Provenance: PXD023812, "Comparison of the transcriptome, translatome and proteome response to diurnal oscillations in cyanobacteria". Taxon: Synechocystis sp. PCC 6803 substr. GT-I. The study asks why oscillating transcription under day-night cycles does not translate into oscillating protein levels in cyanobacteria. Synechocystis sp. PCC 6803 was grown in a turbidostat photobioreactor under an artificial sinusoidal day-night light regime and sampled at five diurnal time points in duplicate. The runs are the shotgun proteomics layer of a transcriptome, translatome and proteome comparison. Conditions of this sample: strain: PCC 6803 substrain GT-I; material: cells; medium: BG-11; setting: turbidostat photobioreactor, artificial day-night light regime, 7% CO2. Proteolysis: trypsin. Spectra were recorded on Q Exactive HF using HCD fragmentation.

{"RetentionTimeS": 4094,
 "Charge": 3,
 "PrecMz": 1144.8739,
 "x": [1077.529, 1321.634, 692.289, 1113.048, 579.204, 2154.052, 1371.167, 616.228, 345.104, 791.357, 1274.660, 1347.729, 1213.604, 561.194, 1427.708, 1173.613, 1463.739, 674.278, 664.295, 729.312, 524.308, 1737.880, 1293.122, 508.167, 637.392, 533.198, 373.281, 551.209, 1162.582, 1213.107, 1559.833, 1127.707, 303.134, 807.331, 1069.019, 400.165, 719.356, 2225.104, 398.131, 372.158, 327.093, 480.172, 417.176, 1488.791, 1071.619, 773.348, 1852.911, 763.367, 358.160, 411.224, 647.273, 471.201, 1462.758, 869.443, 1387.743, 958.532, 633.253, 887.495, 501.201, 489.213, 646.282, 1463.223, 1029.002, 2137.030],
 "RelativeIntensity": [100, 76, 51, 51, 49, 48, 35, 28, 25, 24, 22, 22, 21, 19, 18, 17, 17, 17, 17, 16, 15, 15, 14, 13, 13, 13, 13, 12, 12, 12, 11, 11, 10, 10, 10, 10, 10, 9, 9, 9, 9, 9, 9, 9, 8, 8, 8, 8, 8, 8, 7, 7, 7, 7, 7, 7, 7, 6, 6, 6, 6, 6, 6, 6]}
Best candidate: N(deam)GGDYALVGC(cam)TVAPGFDFQDFELANREDLLK, 0.98
Modifications: deamidation on N1 and carbamidomethylation on C10 | Monoisotopic mass: 3431.5980 Da | Precursor mass error: +0.5 ppm | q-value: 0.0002 | Taxon: Synechocystis sp. | Observed mass: 3431.600 Da | Order taken from the database: N1-D4, G15-F16, F18-Q19, F21-E22, N25-D28, L29-K31
Matched peaks:
- 327.093: b(4)-18
- 345.104: b(4)
- 358.160: EDL internal
- 373.281: y(3)
- 417.176: PGFD internal
- 480.172: a(5)
- 508.167: b(5)
- 551.209: a(6)
- 561.194: b(6)-18
- 579.204: b(6)
- 664.295: a(7)
- 674.278: b(7)-18
- 692.289: b(7)
- 763.367: a(8)
- 773.348: b(8)-18
- 791.357: b(8)
- 869.443: y(14)^2
- 887.495: y(7)
- 958.532: y(8)
- 1029.002: y(17)^2
- 1069.019: y(18)-17^2
- 1071.619: y(9)
- 1077.529: y(18)^2
- 1113.048: y(19)^2
- 1162.582: y(20)^2
- 1213.107: y(21)^2
- 1213.604: y(21)^2 M+1
- 1293.122: y(22)^2
- 1321.634: y(23)^2
- 1347.729: y(11)
- 1371.167: y(24)^2
- 1427.708: y(25)^2
- 1462.758: y(12)
- 1463.223: y(26)^2
- 1737.880: y(14)
- 1852.911: y(15)
- 2137.030: y(18)-17
- 2154.052: y(18)
- 2225.104: y(19)